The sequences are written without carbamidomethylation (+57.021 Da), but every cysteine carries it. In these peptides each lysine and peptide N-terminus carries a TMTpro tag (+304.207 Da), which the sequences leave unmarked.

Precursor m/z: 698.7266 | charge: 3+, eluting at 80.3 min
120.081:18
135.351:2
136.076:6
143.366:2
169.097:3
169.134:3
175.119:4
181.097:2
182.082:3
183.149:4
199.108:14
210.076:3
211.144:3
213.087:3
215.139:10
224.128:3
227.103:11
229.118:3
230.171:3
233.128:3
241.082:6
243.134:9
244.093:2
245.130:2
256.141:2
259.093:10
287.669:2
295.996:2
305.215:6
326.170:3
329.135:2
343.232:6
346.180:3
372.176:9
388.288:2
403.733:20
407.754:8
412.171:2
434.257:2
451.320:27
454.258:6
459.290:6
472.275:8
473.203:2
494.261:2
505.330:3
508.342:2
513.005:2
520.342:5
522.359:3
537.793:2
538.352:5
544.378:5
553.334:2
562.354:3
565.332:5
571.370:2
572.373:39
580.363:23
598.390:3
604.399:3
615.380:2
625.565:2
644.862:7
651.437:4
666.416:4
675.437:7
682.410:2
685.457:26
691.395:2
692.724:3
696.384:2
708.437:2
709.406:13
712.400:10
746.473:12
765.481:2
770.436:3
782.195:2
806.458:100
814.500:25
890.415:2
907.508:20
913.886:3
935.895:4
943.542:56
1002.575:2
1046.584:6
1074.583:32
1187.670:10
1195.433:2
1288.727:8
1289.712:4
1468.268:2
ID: PGILEEMLTPEEK (0.99)
PTMs: only the fixed ones
Mass error: +0.2 ppm
Explained intensity: 69%
Explained peaks:
int TP-H2O	181.097
int TP	199.108
int LT	215.139
int PE	227.103
int EE-H2O	241.082
int LE	243.134
int ML	245.130
int EE	259.093
intact tag	305.215
int MLT	346.180
int LEE	372.176
y4++	403.733
y1+	451.320
y5++	454.258
b2+	459.290
a3+	544.378
y2-H2O+	562.354
b3+	572.373
y2+	580.363
b4+	685.457
y3-H2O+	691.395
p-H2O+++	692.724
y3+	709.406
y4+	806.458
b5+	814.500
y5+	907.508
b6+	943.542
y6-H2O+	1002.575
a7+	1046.584
b7+	1074.583
b8+	1187.670

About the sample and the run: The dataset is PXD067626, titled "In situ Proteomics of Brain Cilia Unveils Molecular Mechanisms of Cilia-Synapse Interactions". Derived from Mus musculus. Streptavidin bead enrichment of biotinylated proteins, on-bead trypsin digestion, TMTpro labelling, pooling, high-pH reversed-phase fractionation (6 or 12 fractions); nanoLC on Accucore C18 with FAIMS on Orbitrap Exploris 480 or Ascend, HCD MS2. Conditions of this sample: extract: streptavidin-enriched biotinylated proteins; fraction: fraction 5. Enzymatic digestion was performed using trypsin. MS2 fragmentation method: HCD.